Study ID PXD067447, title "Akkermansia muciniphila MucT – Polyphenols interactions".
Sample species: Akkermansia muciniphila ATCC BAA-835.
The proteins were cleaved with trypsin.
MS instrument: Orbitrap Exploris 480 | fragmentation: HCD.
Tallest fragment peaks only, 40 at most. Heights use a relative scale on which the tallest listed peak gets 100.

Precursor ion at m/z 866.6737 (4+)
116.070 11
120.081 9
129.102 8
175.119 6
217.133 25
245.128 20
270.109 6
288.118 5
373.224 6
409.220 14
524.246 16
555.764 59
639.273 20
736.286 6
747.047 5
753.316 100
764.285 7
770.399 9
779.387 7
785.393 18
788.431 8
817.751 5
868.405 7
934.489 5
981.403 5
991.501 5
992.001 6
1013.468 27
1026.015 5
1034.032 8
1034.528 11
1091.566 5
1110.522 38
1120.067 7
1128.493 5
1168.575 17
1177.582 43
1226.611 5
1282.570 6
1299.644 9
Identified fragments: [(175.12, "y1 +R"), (409.22, "y3 +YA"), (524.25, "y4 +D"), (639.27, "y5 +D"), (753.32, "y6 +N"), (1013.47, "y8 +FI"), (1110.52, "y9 +P"), (555.76, "y9²⁺"), (1282.57, "y11 +GD"), (288.12, "b3 +EGT"), (788.43, "b7"), (991.50, "b17²⁺"), (1091.57, "b19²⁺ +SL"), (1120.07, "b20²⁺ +G"), (747.05, "b20³⁺"), (1177.58, "b21²⁺ +D"), (785.39, "b21³⁺"), (1299.64, "b23²⁺ +PF"), (736.29, "y6-NH3"), (270.11, "b3-H2O"), (1026.02, "b18-H2O²⁺"), (1168.58, "b21-H2O²⁺"), (217.13, "int(PF-CO)"), (245.13, "int(PF)"), (373.22, "int(PFK)"), (120.08, "imm F"), (992.00, "b17²⁺ M+1")]
Candidates, best first:
1. EGTPFKKPIVEFSYKDDSLGDPFINDDYAR [90%]
Mods: none | Formula: C158H231N37O51 | Monoisotopic mass: 3462.6620 Da | Mass error: +1.1 ppm | Cleavages seen: 13 of 29 | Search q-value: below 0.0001 | Measured neutral mass: 3462.666 Da | Order taken from the database: E1-T3, P4-K7, P8-D17, S18-L19, Y28-A29